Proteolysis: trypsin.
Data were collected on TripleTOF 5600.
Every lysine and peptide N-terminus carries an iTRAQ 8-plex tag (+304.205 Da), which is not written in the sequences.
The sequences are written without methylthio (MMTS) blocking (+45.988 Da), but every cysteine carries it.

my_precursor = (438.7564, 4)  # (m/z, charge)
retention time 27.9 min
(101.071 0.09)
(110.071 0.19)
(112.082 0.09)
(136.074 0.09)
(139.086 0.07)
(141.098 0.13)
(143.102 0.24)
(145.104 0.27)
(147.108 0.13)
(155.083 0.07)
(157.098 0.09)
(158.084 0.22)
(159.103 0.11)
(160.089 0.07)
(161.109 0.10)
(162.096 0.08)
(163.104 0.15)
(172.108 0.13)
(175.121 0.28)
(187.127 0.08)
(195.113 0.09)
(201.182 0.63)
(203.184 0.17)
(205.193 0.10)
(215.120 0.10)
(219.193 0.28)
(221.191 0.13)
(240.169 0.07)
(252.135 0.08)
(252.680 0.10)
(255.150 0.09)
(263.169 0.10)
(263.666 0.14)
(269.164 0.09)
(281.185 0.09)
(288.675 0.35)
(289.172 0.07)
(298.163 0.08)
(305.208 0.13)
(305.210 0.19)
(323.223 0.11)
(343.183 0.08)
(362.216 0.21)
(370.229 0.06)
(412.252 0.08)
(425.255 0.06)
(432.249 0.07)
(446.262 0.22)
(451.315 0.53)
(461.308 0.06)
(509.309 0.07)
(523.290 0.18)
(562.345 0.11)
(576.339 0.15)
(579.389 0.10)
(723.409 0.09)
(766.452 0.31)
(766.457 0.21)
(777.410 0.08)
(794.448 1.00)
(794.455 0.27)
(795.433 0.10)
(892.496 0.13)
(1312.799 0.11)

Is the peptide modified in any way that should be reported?
Negative.

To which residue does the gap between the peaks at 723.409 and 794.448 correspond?
The step is 71.039; alanine (A) has residue mass 71.037 and matches it.

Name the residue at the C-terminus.
The residue is lysine (K).

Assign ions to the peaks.
794.448 is b4, 451.315 is y1, 288.675 is b2++, 766.452 is a4, 446.262 is b5++, 523.290 is b7++, 576.339 is b2, 562.345 is y2-NH3, 723.409 is b3, 101.071 is immonium Q, 777.410 is b4-NH3, 252.135 is internal PPG, 461.308 is b1

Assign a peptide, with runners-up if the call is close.
* RDFAPPGQQK - very strong

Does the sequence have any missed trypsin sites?
1, namely after R1.

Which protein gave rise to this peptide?
Voltage-gated monoatomic cation channel TMEM109 (TMEM109, Q9BVC6), residues 37 to 46.

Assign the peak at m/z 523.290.
The ion b7++ accounts for m/z 523.290: the first 7 residues (RDFAPPG), charge 2+.